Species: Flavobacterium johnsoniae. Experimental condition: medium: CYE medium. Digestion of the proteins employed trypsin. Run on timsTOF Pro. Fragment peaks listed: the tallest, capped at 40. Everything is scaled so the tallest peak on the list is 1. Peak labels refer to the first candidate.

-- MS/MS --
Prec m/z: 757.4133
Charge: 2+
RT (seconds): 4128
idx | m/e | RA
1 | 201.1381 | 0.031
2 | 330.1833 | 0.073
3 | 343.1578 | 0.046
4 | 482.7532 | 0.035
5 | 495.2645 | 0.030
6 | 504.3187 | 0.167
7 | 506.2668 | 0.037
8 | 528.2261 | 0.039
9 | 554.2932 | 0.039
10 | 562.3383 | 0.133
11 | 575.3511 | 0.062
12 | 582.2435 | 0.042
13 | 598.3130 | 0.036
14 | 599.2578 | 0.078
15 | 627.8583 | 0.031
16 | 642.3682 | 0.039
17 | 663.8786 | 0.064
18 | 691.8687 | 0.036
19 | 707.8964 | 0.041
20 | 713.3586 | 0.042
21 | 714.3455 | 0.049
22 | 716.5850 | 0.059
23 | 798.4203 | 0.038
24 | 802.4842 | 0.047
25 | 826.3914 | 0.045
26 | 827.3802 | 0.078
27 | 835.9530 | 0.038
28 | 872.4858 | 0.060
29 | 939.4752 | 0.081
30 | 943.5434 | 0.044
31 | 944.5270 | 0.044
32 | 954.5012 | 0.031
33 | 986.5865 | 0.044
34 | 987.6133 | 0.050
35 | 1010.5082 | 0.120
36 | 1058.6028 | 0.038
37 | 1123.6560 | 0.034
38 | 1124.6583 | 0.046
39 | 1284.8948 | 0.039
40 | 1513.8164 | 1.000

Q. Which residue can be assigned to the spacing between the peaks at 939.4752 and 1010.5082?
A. Peak-to-peak difference 71.0330; matches alanine (A), residue mass 71.0371.

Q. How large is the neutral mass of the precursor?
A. By the relation M = (m/z − 1.00728) × 2, M is 1512.812 Da.

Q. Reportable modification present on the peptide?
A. Negative.

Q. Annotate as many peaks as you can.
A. 1513.8164 is precursor | 504.3187 is y4 | 562.3383 is y10^2+ | 1010.5082 is b10 | 939.4752 is b9 | 599.2578 is b6 | 575.3511 is y5 | 802.4842 is y7 | 1124.6583 is y10 iso1 | 826.3914 is b8 | 986.5865 is y9 | 528.2261 is b5 | 554.2932 is b11^2+ | 1123.6560 is y10 | 627.8583 is y11^2+

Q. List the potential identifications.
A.
  TSAMHAINIAPFIK, almost certain

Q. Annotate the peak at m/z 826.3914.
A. Assignment for m/z 826.3914: b8, i.e. the first 8 residues (TSAMHAIN), charge 1+.

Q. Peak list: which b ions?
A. b5, b6, b8, b9, b10 and b11.

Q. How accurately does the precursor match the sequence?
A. From the calculated m/z, 757.4134, an error of -0.1 ppm follows.